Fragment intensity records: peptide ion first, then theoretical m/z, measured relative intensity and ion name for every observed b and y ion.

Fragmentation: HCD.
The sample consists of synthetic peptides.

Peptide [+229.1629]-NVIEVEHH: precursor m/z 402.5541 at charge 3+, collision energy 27
```text
{"mz": 156.077, "int": 7} = y(1)
{"mz": 261.127, "int": 2} = y(4)(2+)
{"mz": 293.136, "int": 6} = y(2)
{"mz": 344.213, "int": 36} = b(1)
{"mz": 422.178, "int": 6} = y(3)
{"mz": 443.282, "int": 100} = b(2)
{"mz": 521.247, "int": 10} = y(4)
{"mz": 556.366, "int": 9} = b(3)
{"mz": 650.289, "int": 18} = y(5)
{"mz": 685.408, "int": 6} = b(4)
{"mz": 763.373, "int": 3} = y(6)
```

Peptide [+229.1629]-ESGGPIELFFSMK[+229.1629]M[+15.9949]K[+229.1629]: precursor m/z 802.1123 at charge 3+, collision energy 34
```text
{"mz": 359.213, "int": 100} = b(1)
{"mz": 376.276, "int": 84} = y(1)
{"mz": 440.788, "int": 14} = y(3)(2+)
{"mz": 446.245, "int": 34} = b(2)
{"mz": 503.266, "int": 29} = b(3)
{"mz": 506.308, "int": 23} = y(4)(2+)
{"mz": 523.311, "int": 25} = y(2)
{"mz": 549.824, "int": 33} = y(5)(2+)
{"mz": 560.288, "int": 78} = b(4)
{"mz": 623.359, "int": 25} = y(6)(2+)
{"mz": 657.341, "int": 5} = b(5)
{"mz": 696.893, "int": 27} = y(7)(2+)
{"mz": 753.435, "int": 33} = y(8)(2+)
{"mz": 770.425, "int": 61} = b(6)
{"mz": 817.956, "int": 10} = y(9)(2+)
{"mz": 880.569, "int": 14} = y(3)
{"mz": 899.467, "int": 94} = b(7)
{"mz": 923.025, "int": 9} = y(11)(2+)
{"mz": 941.513, "int": 51} = b(13)(2+)
{"mz": 951.535, "int": 8} = y(12)(2+)
{"mz": 980.046, "int": 8} = y(13)(2+)
{"mz": 1011.609, "int": 8} = y(4)
{"mz": 1012.551, "int": 42} = b(8)
{"mz": 1015.031, "int": 15} = b(14)(2+)
{"mz": 1023.562, "int": 20} = y(14)(2+)
{"mz": 1098.642, "int": 16} = y(5)
{"mz": 1159.620, "int": 19} = b(9)
{"mz": 1245.710, "int": 12} = y(6)
{"mz": 1306.688, "int": 10} = b(10)
{"mz": 1392.778, "int": 6} = y(7)
{"mz": 1393.720, "int": 6} = b(11)
```

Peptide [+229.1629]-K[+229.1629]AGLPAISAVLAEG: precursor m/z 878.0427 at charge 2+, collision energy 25
```text
{"mz": 205.082, "int": 1} = y(2)
{"mz": 276.119, "int": 2} = y(3)
{"mz": 389.203, "int": 3} = y(4)
{"mz": 488.271, "int": 1} = y(5)
{"mz": 555.376, "int": 11} = b(7)(2+)
{"mz": 598.892, "int": 10} = b(8)(2+)
{"mz": 634.411, "int": 49} = b(9)(2+)
{"mz": 683.945, "int": 100} = b(10)(2+)
{"mz": 740.487, "int": 75} = b(11)(2+)
{"mz": 776.005, "int": 50} = b(12)(2+)
{"mz": 828.571, "int": 8} = b(4)
{"mz": 840.527, "int": 41} = b(13)(2+)
{"mz": 927.515, "int": 2} = y(10)
{"mz": 996.661, "int": 2} = b(6)
{"mz": 1109.745, "int": 3} = b(7)
{"mz": 1196.777, "int": 2} = b(8)
{"mz": 1267.814, "int": 3} = b(9)
{"mz": 1366.882, "int": 4} = b(10)
```

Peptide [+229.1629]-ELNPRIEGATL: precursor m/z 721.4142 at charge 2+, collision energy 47
```text
{"mz": 132.102, "int": 7} = y(1)
{"mz": 233.150, "int": 15} = y(2)
{"mz": 359.213, "int": 73} = b(1)
{"mz": 420.250, "int": 13} = b(5)(2+)
{"mz": 472.297, "int": 45} = b(2)
{"mz": 476.793, "int": 1} = b(6)(2+)
{"mz": 541.314, "int": 13} = b(7)(2+)
{"mz": 569.825, "int": 1} = b(8)(2+)
{"mz": 586.340, "int": 100} = b(3)
{"mz": 683.393, "int": 7} = b(4)
{"mz": 856.489, "int": 7} = y(8)
{"mz": 970.532, "int": 6} = y(9)
{"mz": 1083.616, "int": 5} = y(10)
```

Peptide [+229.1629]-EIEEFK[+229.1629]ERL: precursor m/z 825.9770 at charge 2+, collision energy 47
```text
{"mz": 288.203, "int": 24} = y(2)
{"mz": 359.213, "int": 100} = b(1)
{"mz": 417.246, "int": 5} = y(3)
{"mz": 472.297, "int": 25} = b(2)
{"mz": 601.339, "int": 34} = b(3)
{"mz": 730.382, "int": 30} = b(4)
{"mz": 877.450, "int": 13} = b(5)
{"mz": 921.572, "int": 8} = y(5)
{"mz": 1050.615, "int": 9} = y(6)
{"mz": 1179.657, "int": 13} = y(7)
{"mz": 1292.741, "int": 5} = y(8)
```

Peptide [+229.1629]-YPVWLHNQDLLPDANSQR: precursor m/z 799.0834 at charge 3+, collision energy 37
```text
{"mz": 175.119, "int": 16} = y(1)
{"mz": 303.178, "int": 4} = y(2)
{"mz": 390.210, "int": 5} = y(3)
{"mz": 393.234, "int": 54} = b(1)
{"mz": 394.188, "int": 4} = y(7)(2+)
{"mz": 490.286, "int": 6} = b(2)
{"mz": 504.252, "int": 4} = y(4)
{"mz": 513.292, "int": 22} = b(6)(2+)
{"mz": 570.314, "int": 27} = b(7)(2+)
{"mz": 575.290, "int": 81} = y(5)
{"mz": 589.355, "int": 54} = b(3)
{"mz": 634.343, "int": 14} = b(8)(2+)
{"mz": 690.317, "int": 8} = y(6)
{"mz": 691.856, "int": 73} = b(9)(2+)
{"mz": 748.398, "int": 19} = b(10)(2+)
{"mz": 754.366, "int": 4} = y(13)(2+)
{"mz": 775.434, "int": 76} = b(4)
{"mz": 787.369, "int": 100} = y(7)
{"mz": 804.940, "int": 3} = b(11)(2+)
{"mz": 888.518, "int": 61} = b(5)
{"mz": 900.453, "int": 20} = y(8)
{"mz": 1002.008, "int": 1} = y(17)(2+)
{"mz": 1013.537, "int": 21} = y(9)
{"mz": 1025.577, "int": 6} = b(6)
{"mz": 1128.564, "int": 13} = y(10)
{"mz": 1139.620, "int": 1} = b(7)
{"mz": 1256.623, "int": 9} = y(11)
{"mz": 1370.666, "int": 12} = y(12)
{"mz": 1507.725, "int": 2} = y(13)
```

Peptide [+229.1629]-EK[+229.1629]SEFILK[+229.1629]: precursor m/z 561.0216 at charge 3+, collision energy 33
```text
{"mz": 358.739, "int": 12} = b(2)(2+)
{"mz": 359.213, "int": 15} = b(1)
{"mz": 376.276, "int": 60} = y(1)
{"mz": 402.255, "int": 12} = b(3)(2+)
{"mz": 466.776, "int": 100} = b(4)(2+)
{"mz": 489.360, "int": 65} = y(2)
{"mz": 540.310, "int": 90} = b(5)(2+)
{"mz": 596.853, "int": 75} = b(6)(2+)
{"mz": 602.444, "int": 35} = y(3)
{"mz": 653.395, "int": 35} = b(7)(2+)
{"mz": 661.926, "int": 30} = y(7)(2+)
{"mz": 749.512, "int": 27} = y(4)
{"mz": 878.555, "int": 5} = y(5)
{"mz": 932.545, "int": 5} = b(4)
{"mz": 965.587, "int": 12} = y(6)
{"mz": 1079.614, "int": 8} = b(5)
{"mz": 1192.698, "int": 5} = b(6)
```

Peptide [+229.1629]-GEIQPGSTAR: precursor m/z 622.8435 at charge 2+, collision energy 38
```text
{"mz": 175.119, "int": 53} = y(1)
{"mz": 246.156, "int": 8} = y(2)
{"mz": 287.192, "int": 10} = b(1)
{"mz": 347.204, "int": 4} = y(3)
{"mz": 415.230, "int": 1} = y(8)(2+)
{"mz": 416.234, "int": 48} = b(2)
{"mz": 434.236, "int": 3} = y(4)
{"mz": 491.257, "int": 5} = y(5)
{"mz": 529.318, "int": 36} = b(3)
{"mz": 588.310, "int": 42} = y(6)
{"mz": 657.377, "int": 100} = b(4)
{"mz": 716.369, "int": 13} = y(7)
{"mz": 811.451, "int": 9} = b(6)
{"mz": 829.453, "int": 20} = y(8)
{"mz": 898.483, "int": 7} = b(7)
{"mz": 958.495, "int": 5} = y(9)
{"mz": 999.531, "int": 5} = b(8)
{"mz": 1070.568, "int": 8} = b(9)
```

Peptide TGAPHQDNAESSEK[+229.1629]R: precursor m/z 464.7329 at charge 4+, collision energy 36
```text
{"mz": 159.076, "int": 44} = b(2)
{"mz": 175.119, "int": 22} = y(1)
{"mz": 230.114, "int": 4} = b(3)
{"mz": 266.692, "int": 27} = y(2)(2+)
{"mz": 374.729, "int": 4} = y(4)(2+)
{"mz": 418.245, "int": 45} = y(5)(2+)
{"mz": 464.902, "int": 3} = y(10)(3+)
{"mz": 482.767, "int": 17} = y(6)(2+)
{"mz": 510.588, "int": 71} = y(11)(3+)
{"mz": 518.285, "int": 21} = y(7)(2+)
{"mz": 532.377, "int": 5} = y(2)
{"mz": 542.939, "int": 48} = y(12)(3+)
{"mz": 575.307, "int": 46} = y(8)(2+)
{"mz": 632.820, "int": 61} = y(9)(2+)
{"mz": 696.849, "int": 100} = y(10)(2+)
{"mz": 765.379, "int": 33} = y(11)(2+)
{"mz": 813.905, "int": 3} = y(12)(2+)
{"mz": 835.484, "int": 3} = y(5)
{"mz": 1264.633, "int": 3} = y(9)
```

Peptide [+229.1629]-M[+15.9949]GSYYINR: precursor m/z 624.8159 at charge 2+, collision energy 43
```text
{"mz": 175.119, "int": 100} = y(1)
{"mz": 289.162, "int": 13} = y(2)
{"mz": 377.206, "int": 3} = b(1)
{"mz": 402.246, "int": 9} = y(3)
{"mz": 434.227, "int": 1} = b(2)
{"mz": 521.259, "int": 7} = b(3)
{"mz": 565.309, "int": 8} = y(4)
{"mz": 684.322, "int": 12} = b(4)
{"mz": 728.373, "int": 12} = y(5)
{"mz": 815.405, "int": 5} = y(6)
{"mz": 847.386, "int": 5} = b(5)
{"mz": 872.426, "int": 30} = y(7)
```

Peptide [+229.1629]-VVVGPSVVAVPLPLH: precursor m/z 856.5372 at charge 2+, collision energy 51
```text
{"mz": 156.077, "int": 100} = y(1)
{"mz": 269.161, "int": 14} = y(2)
{"mz": 329.239, "int": 64} = b(1)
{"mz": 366.214, "int": 8} = y(3)
{"mz": 428.307, "int": 58} = b(2)
{"mz": 527.375, "int": 31} = b(3)
{"mz": 584.397, "int": 24} = b(4)
{"mz": 768.482, "int": 15} = b(6)
{"mz": 867.550, "int": 8} = b(7)
{"mz": 966.619, "int": 3} = b(8)
{"mz": 1037.656, "int": 1} = b(9)
```

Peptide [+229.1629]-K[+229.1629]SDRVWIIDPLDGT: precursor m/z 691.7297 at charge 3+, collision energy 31
```text
{"mz": 120.066, "int": 10} = y(1)
{"mz": 177.087, "int": 10} = y(2)
{"mz": 292.114, "int": 3} = y(3)
{"mz": 502.251, "int": 25} = y(5)
{"mz": 672.414, "int": 7} = b(7)(2+)
{"mz": 728.956, "int": 10} = b(8)(2+)
{"mz": 786.469, "int": 100} = b(9)(2+)
{"mz": 834.995, "int": 11} = b(10)(2+)
{"mz": 891.538, "int": 28} = b(11)(2+)
{"mz": 949.051, "int": 31} = b(12)(2+)
{"mz": 977.562, "int": 10} = b(13)(2+)
```

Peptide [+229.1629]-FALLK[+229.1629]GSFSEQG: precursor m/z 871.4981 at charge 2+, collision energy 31
```text
{"mz": 204.098, "int": 9} = y(2)
{"mz": 377.239, "int": 41} = b(1)
{"mz": 448.276, "int": 34} = b(2)
{"mz": 544.865, "int": 11} = b(6)(2+)
{"mz": 561.360, "int": 33} = b(3)
{"mz": 588.381, "int": 22} = b(7)(2+)
{"mz": 661.915, "int": 31} = b(8)(2+)
{"mz": 674.444, "int": 24} = b(4)
{"mz": 705.431, "int": 35} = b(9)(2+)
{"mz": 769.953, "int": 100} = b(10)(2+)
{"mz": 833.982, "int": 88} = b(11)(2+)
{"mz": 1031.702, "int": 17} = b(5)
{"mz": 1068.552, "int": 19} = y(8)
{"mz": 1181.636, "int": 18} = y(9)
{"mz": 1365.758, "int": 18} = y(11)
```